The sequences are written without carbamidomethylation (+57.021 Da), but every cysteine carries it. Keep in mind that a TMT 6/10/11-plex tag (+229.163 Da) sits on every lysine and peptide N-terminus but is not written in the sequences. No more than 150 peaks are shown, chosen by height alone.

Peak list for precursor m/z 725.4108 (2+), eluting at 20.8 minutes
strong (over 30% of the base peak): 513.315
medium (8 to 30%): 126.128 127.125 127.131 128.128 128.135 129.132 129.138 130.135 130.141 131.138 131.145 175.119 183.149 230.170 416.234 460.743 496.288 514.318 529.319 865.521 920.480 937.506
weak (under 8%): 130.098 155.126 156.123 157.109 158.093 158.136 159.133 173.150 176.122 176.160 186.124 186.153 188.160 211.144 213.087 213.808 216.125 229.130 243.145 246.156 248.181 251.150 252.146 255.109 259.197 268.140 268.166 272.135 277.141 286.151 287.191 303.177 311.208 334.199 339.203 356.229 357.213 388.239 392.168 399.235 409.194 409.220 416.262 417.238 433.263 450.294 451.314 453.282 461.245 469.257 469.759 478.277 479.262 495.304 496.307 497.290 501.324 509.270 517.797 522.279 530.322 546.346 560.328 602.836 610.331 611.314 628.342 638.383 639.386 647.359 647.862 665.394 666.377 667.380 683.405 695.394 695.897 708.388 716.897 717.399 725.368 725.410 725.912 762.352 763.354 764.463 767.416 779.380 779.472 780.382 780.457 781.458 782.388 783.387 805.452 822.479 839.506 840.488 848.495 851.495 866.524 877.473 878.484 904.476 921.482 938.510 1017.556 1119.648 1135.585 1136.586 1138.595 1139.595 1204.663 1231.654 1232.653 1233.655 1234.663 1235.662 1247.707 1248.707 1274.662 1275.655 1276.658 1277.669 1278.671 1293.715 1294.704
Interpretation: GELHRDPLGAR
Match confidence: 99%
Chemical formula: C59[13C]4H105N20[15N]O18
Theoretical neutral mass: 1448.8051 Da
Precursor error: +1.3 ppm
Matched intensity: 78%
Protein's organism: Mus musculus
Neutral mass: 1448.807 Da
Order not shown by the fragments: none
Peak labels: 175.12 -> y1, 246.16 -> y2, 303.18 -> y3, 416.26 -> y4, 513.32 -> y5, 628.34 -> y6, 517.80 -> y9^2+, 287.19 -> b1, 416.23 -> b2, 529.32 -> b3, 666.38 -> b4, 822.48 -> b5, 937.51 -> b6, 469.26 -> b6^2+, 1204.66 -> b9, 602.84 -> b9^2+, 157.11 -> y1-H2O, 158.09 -> y1-NH3, 229.13 -> y2-NH3, 286.15 -> y3-NH3, 399.24 -> y4-NH3, 496.29 -> y5-NH3, 610.33 -> y6-H2O, 611.31 -> y6-NH3, 767.42 -> y7-NH3, 904.48 -> y8-NH3, 1017.56 -> y9-NH3, 805.45 -> b5-NH3, 920.48 -> b6-NH3, 460.74 -> b6-NH3^2+, 509.27 -> b7-NH3^2+, 259.20 -> a1, 388.24 -> a2, 501.32 -> a3, 638.38 -> a4, 716.90 -> prec-NH3^2+, 725.41 -> prec^2+, 183.15 -> internal PL-CO, 211.14 -> internal PL, 213.09 -> internal DP, 251.15 -> internal LH, 268.17 -> internal PLG, 272.14 -> internal RD, 339.20 -> internal PLGA, 409.19 -> internal HRD, 522.28 -> internal LHRD, 230.17 -> cleaved tag, 126.13 -> reporter ion, 127.13 -> reporter ion, 127.13 -> reporter ion, 128.13 -> reporter ion, 128.14 -> reporter ion, 129.13 -> reporter ion, 129.14 -> reporter ion, 130.14 -> reporter ion, 130.14 -> reporter ion, 131.14 -> reporter ion, 131.15 -> reporter ion, 176.12 -> y1 isotope, 417.24 -> b2 isotope, 461.25 -> b6-NH3^2+ isotope, 469.76 -> b6^2+ isotope, 497.29 -> y5-NH3 isotope, 514.32 -> y5 isotope, 530.32 -> b3 isotope, 639.39 -> a4 isotope, 667.38 -> b4 isotope, 717.40 -> prec-NH3^2+ isotope, 725.91 -> prec^2+ isotope, 921.48 -> b6-NH3 isotope, 938.51 -> b6 isotope

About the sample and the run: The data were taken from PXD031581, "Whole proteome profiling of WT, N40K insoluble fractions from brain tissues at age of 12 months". This one is from Mus musculus. The sample: run type: fraction series; material: hippocampus; time: 12 months of age; extract: RIPA-insoluble fraction (8 M urea, 2% SDS); tmt mix: wild type and N40K transgenic; fraction: 33. Enzymatic digestion was performed using trypsin. The fragmentation method was HCD, and the measurements were made on Q Exactive HF.